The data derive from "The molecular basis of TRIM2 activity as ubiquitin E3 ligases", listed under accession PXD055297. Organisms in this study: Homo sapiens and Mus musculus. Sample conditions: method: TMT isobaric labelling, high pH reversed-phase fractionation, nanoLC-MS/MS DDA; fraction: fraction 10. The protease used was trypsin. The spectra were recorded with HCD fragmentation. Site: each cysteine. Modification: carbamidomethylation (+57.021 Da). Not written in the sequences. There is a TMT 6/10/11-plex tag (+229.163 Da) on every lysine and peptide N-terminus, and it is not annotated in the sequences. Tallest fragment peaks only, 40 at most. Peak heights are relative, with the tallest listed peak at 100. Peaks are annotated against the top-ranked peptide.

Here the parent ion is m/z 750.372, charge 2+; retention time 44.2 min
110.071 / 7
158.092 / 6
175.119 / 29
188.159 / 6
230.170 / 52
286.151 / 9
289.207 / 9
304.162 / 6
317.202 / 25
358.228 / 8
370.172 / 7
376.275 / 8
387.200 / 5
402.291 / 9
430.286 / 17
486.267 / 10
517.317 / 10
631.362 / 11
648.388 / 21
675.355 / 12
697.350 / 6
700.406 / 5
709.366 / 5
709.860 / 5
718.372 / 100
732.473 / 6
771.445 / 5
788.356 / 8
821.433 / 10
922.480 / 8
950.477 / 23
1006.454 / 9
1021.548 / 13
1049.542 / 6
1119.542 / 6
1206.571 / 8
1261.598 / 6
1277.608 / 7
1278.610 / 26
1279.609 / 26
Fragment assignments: y1 (175.119) | y2 (304.162) | b1 (317.202) | b2 (430.286) | b3 (517.317) | b4 (631.362) | b5 (821.433) | b6 (950.477) | b7 (1049.542) | y1-NH3 (158.092) | y2-H2O (286.151) | y3-CH4SO (387.200) | y4-CH4SO (486.267) | y8-CH4SO (1006.454) | y9-CH4SO (1119.542) | a1 (289.207) | a2 (402.291) | a6 (922.480) | a7 (1021.548) | parent-CH4SO 2+ (718.372) | intact tag (230.170)
Peptide: SISNW[Trp->Kynurenin]EVM[Oxidation]ER
Probability: 90%
Modified residues: oxidation to kynurenine on W5 and oxidation on M8 | Molecular formula: C60[13C]4H103N16[15N]O22S | Intensity explained: 67% | Backbone bonds with an ion: 9 of 9 | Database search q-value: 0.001 | Measured neutral mass: 1498.729 Da | Order taken from the database: none